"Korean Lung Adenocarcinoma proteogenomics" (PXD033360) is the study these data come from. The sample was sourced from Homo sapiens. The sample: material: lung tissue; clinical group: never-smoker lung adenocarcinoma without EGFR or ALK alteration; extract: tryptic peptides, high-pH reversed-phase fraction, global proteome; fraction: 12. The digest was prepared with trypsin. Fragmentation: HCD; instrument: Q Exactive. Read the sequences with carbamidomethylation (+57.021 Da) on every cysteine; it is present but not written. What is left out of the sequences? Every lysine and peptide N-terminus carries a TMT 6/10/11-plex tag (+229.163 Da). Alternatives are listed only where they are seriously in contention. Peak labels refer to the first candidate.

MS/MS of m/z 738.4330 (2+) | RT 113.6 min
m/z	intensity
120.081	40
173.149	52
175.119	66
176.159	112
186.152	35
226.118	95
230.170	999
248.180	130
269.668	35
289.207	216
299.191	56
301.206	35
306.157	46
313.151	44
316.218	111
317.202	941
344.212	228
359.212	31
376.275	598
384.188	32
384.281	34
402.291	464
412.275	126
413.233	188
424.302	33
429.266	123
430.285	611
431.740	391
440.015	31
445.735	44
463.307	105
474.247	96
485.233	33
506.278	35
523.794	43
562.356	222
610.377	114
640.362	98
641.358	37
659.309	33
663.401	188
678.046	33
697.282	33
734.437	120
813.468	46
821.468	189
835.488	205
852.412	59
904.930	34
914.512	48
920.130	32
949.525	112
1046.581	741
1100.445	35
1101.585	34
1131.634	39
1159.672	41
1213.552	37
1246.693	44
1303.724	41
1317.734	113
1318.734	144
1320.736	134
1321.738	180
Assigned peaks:
  226.118 int PQ
  230.170 intact tag
  289.207 a1+
  313.151 int PQS
  317.202 b1+
  359.212 y4-NH3++
  376.275 y1+
  384.188 int PQSA
  402.291 a2+
  412.275 b2-H2O+
  430.285 b2+
  485.233 int PQSAT
  523.794 y7++
  562.356 y2+
  663.401 y3+
  734.437 y4+
  813.468 b6+
  821.468 y5+
  914.512 b7+
  949.525 y6+
  1046.581 y7+
  1159.672 y8+
Best match: SIPQSATWK [very strong]
Elemental formula: C62[13C]8H112N14[15N]2O18
Calculated mass: 1474.8550 Da
Error: -2.4 ppm
Backbone bonds with an ion: 8 of 8
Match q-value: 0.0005
Species: Homo sapiens
Order taken from the database: none